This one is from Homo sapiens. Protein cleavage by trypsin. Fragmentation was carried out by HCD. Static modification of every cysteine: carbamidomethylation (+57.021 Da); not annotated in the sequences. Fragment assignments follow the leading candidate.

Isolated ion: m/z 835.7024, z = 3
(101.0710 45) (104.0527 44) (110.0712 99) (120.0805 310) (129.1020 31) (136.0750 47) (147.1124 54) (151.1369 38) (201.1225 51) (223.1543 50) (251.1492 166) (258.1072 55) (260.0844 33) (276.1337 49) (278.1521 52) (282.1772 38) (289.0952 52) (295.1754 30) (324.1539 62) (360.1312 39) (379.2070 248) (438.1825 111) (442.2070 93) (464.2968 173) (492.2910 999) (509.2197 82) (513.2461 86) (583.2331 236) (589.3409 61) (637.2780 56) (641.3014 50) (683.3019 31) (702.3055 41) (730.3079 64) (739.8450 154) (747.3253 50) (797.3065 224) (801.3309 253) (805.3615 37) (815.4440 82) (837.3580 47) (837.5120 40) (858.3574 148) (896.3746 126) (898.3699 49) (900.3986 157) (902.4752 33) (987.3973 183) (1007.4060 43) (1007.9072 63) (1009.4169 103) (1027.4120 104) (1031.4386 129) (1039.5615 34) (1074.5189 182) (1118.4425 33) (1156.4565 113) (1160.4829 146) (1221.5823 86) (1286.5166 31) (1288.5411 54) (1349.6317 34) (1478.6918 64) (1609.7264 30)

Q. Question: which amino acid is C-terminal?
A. The residue is lysine (K).

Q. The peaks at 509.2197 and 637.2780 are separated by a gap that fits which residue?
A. A gap of 128.0583 fits glutamine (Q), residue mass 128.0586.

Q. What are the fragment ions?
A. 147.1124: y1 +K | 278.1521: y2 +M | 438.1825: y3 +C | 509.2197: y4 +A | 637.2780: y5 +Q | 797.3065: y6 +C | 896.3746: y7 +V | 1027.4120: y8 +M | 1156.4565: y9 +E | 1007.4060: y17 2+ | 251.1492: b2 +HL | 379.2070: b4 +GA | 492.2910: b5 +I | 589.3409: b6 +P | 295.1754: b6 2+ | 815.4440: b8 +PE | 902.4752: b9 +S | 1074.5189: b11 +GD | 1221.5823: b12 +F | 1349.6317: b13 +Q | 1478.6918: b14 +E | 739.8450: b14 2+ | 1609.7264: b15 +M | 805.3615: b15 2+ | 129.1020: y1-H2O | 223.1543: a2 | 464.2968: a5 | 258.1072: int(QE) | 260.0844: int(SGD) | 276.1337: int(FQ) | 289.0952: int(CQ) | 324.1539: int(PPE) | 360.1312: int(CQA) | 583.2331: int(PPESGD) | 101.0710: imm Q | 104.0527: imm M | 110.0712: imm H | 120.0805: imm F | 1007.9072: y17 2+ isotope

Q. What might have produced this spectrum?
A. HLGAIPPESGDFQEMVCQACMK
Match confidence: confident, 99%

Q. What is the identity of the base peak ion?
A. At m/z 492.2910: b5, corresponding to the first 5 residues (HLGAI), charge 1+.

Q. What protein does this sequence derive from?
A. Putative E3 ubiquitin-protein ligase UBR7 (UBR7, Q8N806), residues 166 to 187.

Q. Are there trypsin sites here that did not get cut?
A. There are none.

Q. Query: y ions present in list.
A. y1, y2, y3, y4, y5, y6, y7, y8, y9 and y17.